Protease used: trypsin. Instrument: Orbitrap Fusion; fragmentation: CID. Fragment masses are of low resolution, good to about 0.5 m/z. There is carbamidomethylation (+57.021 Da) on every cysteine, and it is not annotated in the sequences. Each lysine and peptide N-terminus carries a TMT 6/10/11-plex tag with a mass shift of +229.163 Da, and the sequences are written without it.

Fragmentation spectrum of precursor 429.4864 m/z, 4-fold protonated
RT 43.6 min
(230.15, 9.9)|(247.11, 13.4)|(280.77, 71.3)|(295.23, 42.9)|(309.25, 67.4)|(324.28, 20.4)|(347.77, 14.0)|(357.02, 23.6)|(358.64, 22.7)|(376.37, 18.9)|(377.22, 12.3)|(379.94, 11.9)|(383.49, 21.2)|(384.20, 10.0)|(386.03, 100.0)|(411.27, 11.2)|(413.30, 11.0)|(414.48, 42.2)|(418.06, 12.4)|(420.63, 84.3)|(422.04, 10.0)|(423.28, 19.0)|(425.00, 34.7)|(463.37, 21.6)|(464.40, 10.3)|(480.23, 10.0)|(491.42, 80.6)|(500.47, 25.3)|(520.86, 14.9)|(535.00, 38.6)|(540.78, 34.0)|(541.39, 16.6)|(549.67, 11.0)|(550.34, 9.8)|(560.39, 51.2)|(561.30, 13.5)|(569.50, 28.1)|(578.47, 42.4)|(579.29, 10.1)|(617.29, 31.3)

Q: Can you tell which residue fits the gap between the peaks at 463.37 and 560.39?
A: Gap 97.02: proline (P), residue mass 97.05.

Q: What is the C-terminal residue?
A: It is lysine (K).

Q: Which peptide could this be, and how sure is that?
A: YSHVSQHSPSK (confidence 0.98)

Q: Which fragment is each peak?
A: y3²⁺ (280.77) | b3²⁺ (309.25) | y1 (376.37) | b8³⁺ (386.03) | precursor-H2O⁴⁺ (425.00) | y2 (463.37) | b2 (480.23) | y7²⁺ (500.47) | b7²⁺ (535.00) | y3 (560.39) | y3 13C (561.30) | b8²⁺ (578.47) | b3 (617.29)

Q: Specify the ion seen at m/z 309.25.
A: At m/z 309.25: b3²⁺, corresponding to the first 3 residues (YSH), charge 2+.

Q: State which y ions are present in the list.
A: y1, y2, y3 and y7.

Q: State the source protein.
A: Protein RRP5 homolog (PDCD11, Q14690), residues 1353 to 1363.

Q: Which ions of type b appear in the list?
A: b2, b3, b7 and b8.